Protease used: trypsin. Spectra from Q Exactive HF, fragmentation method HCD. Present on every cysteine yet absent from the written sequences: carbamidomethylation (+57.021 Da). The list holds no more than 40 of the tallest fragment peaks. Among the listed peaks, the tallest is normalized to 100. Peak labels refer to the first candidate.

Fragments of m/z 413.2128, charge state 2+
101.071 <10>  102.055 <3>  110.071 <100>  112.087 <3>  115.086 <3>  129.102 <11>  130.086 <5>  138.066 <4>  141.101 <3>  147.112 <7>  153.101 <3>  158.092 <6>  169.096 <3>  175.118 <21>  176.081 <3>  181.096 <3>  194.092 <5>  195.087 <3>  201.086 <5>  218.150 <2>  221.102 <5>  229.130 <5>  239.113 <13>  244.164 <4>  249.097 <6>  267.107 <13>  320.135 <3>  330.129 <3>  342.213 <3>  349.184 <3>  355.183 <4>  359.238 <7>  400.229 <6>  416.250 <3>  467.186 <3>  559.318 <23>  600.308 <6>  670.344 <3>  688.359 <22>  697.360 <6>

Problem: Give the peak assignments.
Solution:
imm E 102.06
imm H 110.07
imm R-NH3 112.09
y1-NH3 158.09
y1 175.12
int. EA 201.09
y2-NH3 229.13
a2 239.11
b2-H2O 249.10
b2 267.11
b3-H2O 320.14
int. EAE 330.13
y3-NH3 342.21
y3 359.24
b4 467.19
y5 559.32
y6-H2O 670.34
y6 688.36

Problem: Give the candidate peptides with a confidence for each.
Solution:
- HEAELAR (almost certain, 99%)